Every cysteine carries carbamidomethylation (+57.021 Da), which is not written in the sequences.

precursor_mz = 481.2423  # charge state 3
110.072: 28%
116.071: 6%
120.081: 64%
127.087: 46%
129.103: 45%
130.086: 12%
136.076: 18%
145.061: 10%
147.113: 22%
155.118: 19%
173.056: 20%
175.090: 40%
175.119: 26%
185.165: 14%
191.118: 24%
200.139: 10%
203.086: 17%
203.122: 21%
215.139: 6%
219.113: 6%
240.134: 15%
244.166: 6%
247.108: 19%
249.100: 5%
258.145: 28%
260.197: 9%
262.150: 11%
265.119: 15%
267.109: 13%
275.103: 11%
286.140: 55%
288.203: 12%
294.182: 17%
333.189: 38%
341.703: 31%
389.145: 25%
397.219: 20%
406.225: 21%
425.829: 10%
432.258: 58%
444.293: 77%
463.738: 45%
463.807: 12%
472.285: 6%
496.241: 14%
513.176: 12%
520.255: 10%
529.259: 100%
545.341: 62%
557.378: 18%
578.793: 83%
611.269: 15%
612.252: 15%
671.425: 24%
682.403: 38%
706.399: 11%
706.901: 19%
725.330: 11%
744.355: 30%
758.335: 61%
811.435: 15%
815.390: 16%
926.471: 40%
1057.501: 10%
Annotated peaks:
175.119,y1+
262.150,y2+
333.189,y3+
432.258,y4+
545.341,y5+
682.403,y6+
341.703,y6++
811.435,y7+
406.225,y7++
926.471,y8+
463.738,y8++
1057.501,y9+
529.259,y9++
578.793,y10++
173.056,b2+
286.140,b3+
397.219,y7-H2O++
520.255,y9-H2O++
145.061,a2+
258.145,a3+
249.100,int EH-H2O
267.109,int EH
513.176,int MDEH
110.072,immonium H
Candidates:
  DGLVMDEHLVASR (confidence 99%)
Modifications: none | Error: +1.4 ppm | Share of listed intensity explained: 48% | Order not fixed by the main ion series: D1-G2

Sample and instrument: The specimen is from Homo sapiens. Note that fragmentation was by HCD.